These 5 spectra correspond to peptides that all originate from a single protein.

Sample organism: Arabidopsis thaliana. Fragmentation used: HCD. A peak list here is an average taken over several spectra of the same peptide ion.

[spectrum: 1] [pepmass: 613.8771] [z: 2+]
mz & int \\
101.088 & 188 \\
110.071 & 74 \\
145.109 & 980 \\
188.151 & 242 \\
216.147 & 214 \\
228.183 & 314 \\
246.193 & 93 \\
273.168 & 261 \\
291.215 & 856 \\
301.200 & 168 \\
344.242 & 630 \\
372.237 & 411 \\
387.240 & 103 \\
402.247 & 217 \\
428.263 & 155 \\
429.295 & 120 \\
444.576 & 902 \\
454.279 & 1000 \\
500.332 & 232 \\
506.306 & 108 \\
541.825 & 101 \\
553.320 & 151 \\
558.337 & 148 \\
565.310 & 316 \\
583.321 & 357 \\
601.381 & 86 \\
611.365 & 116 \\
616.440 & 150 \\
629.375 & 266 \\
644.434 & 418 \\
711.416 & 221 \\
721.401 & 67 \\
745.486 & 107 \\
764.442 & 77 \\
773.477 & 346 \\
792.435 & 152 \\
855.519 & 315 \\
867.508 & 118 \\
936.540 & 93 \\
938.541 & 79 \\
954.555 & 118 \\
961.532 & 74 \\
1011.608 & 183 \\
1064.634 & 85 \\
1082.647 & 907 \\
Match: [+144.1021]-AGVK[+144.1021]EYK[+144.1021] (0.99)
Peak identities: 145.109: tag ion; 188.151: a1; 216.147: b1; 273.168: b2; 291.215: y1; 344.242: a3; 372.237: b3; 387.240: b5 2+; 402.247: internal K[+144.1021]E; 428.263: y4 2+; 429.295: internal GVK[+144.1021]; 454.279: y2; 506.306: y6 2+; 558.337: internal GVK[+144.1021]E; 565.310: y3-H2O; 583.321: y3; 616.440: a4; 644.434: b4; 745.486: a5; 773.477: b5; 855.519: y4; 936.540: b6; 1011.608: y6

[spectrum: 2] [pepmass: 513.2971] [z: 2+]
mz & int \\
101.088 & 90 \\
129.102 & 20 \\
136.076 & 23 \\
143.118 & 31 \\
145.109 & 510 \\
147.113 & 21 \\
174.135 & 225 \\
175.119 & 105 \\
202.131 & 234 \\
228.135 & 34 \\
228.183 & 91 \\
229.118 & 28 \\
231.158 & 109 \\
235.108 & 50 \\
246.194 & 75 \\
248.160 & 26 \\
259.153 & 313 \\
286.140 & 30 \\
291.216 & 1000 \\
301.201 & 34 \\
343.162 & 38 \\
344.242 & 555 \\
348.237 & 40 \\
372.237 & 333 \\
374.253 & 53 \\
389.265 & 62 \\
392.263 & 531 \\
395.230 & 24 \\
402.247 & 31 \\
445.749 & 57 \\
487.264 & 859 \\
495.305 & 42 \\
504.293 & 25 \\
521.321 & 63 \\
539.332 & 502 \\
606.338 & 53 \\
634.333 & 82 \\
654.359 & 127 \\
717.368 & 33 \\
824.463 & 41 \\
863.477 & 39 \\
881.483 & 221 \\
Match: [+144.1021]-GGLDFTK[+144.1021] (0.99)
Peak identities: 145.109: tag ion; 174.135: a1; 202.131: b1; 229.118: internal LD; 231.158: a2; 259.153: b2; 286.140: internal GLD; 291.216: y1; 344.242: a3; 372.237: b3; 374.253: y2-H2O; 392.263: y2; 487.264: b4; 504.293: p-H2O 2+; 521.321: y3-H2O; 539.332: y3; 606.338: a5; 634.333: b5; 654.359: y4; 717.368: b6-H2O; 824.463: y6

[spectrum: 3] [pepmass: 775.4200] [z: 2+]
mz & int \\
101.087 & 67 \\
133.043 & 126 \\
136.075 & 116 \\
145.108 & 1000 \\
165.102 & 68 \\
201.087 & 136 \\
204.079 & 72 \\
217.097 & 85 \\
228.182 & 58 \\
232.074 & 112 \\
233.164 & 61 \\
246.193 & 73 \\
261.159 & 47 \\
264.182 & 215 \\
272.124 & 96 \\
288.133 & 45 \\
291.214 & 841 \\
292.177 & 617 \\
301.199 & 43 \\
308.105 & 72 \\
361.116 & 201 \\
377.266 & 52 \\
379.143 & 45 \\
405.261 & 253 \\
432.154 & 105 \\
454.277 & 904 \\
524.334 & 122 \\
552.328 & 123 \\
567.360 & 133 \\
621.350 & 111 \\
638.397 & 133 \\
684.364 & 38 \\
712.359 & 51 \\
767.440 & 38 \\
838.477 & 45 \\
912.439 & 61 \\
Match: [+144.1021]-FLFC[+57.0215]AEAIYK[+144.1021] (0.99)
Peak identities: 133.043: C(cam) immonium; 136.075: Y immonium; 145.108: tag ion; 201.087: internal AE; 204.079: internal C[+57.0215]A-CO; 232.074: internal C[+57.0215]A; 233.164: internal LF-CO; 261.159: internal LF; 264.182: a1; 272.124: internal AEA; 291.214: y1; 292.177: b1; 308.105: internal FC[+57.0215]; 361.116: internal C[+57.0215]AE; 377.266: a2; 379.143: internal FC[+57.0215]A; 405.261: b2; 432.154: internal C[+57.0215]AEA; 454.277: y2; 524.334: a3; 552.328: b3; 567.360: y3; 638.397: y4; 684.364: a4; 712.359: b4; 767.440: y5; 838.477: y6; 912.439: b6

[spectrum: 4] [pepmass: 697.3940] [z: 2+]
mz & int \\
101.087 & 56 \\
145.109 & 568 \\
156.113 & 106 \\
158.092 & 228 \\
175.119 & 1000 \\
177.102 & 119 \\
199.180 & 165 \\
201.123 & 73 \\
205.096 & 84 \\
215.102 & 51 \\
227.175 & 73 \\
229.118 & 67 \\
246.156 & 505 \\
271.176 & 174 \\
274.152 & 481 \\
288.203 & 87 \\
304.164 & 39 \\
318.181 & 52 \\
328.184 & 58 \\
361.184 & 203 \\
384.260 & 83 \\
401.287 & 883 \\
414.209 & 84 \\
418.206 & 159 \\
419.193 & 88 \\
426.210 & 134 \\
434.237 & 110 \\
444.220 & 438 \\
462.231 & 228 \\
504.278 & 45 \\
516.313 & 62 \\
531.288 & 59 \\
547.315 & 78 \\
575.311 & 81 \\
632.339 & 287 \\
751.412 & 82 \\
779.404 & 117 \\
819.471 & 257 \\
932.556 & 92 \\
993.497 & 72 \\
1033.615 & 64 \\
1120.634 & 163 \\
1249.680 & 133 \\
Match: [+144.1021]-ESTLGFVDLLR (0.99)
Peak identities: 145.109: tag ion; 158.092: y1-NH3; 175.119: y1; 177.102: internal GF-CO; 199.180: internal LL-CO; 201.123: internal DL-CO; 205.096: internal GF; 215.102: internal VD; 227.175: internal LL; 229.118: internal DL; 246.156: a1; 271.176: y2-NH3; 274.152: b1; 288.203: y2; 304.164: internal GFV; 318.181: internal LGF; 328.184: internal VDL; 361.184: b2; 384.260: y3-NH3; 401.287: y3; 419.193: internal GFVD; 434.237: a3; 444.220: b3-H2O; 462.231: b3; 516.313: y4; 547.315: a4; 575.311: b4; 632.339: b5; 751.412: a6; 779.404: b6; 819.471: y7; 932.556: y8; 993.497: b8; 1120.634: y10

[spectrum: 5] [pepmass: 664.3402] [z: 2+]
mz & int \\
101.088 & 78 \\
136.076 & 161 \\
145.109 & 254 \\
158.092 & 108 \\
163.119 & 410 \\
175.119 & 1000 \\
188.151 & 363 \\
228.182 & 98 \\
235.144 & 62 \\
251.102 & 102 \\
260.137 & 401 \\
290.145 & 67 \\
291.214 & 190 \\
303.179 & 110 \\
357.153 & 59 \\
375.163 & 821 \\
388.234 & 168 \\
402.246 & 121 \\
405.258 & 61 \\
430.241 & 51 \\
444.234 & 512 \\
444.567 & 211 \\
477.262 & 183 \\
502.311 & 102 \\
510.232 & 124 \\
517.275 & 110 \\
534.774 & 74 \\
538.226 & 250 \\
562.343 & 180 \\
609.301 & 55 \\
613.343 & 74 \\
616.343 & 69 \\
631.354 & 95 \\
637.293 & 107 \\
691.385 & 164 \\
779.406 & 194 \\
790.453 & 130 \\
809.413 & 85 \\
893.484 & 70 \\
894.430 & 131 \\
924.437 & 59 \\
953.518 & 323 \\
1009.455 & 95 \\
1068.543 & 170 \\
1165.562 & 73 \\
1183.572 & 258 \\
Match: [+144.1021]-DDYVEK[+144.1021]DR (0.99)
Peak identities: 136.076: Y immonium; 145.109: tag ion; 158.092: y1-NH3; 175.119: y1; 260.137: b1; 290.145: y2; 357.153: b2-H2O; 375.163: b2; 388.234: internal K[+144.1021]D; 402.246: internal EK[+144.1021]; 477.262: y6 2+; 510.232: a3; 517.275: internal EK[+144.1021]D; 534.774: y7 2+; 538.226: b3; 562.343: y3; 609.301: a4; 616.343: internal VEK[+144.1021]D; 637.293: b4; 691.385: y4; 790.453: y5; 953.518: y6; 1068.543: y7

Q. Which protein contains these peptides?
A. Ribulose bisphosphate carboxylase large chain (rbcL, O03042).

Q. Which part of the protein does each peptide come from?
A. AGVKEYK (15-21), GGLDFTK (195-201), FLFCAEAIYK (218-227), ESTLGFVDLLR (340-350), DDYVEKDR (351-358).

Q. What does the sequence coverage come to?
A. Covered residues: 43/479 (9%).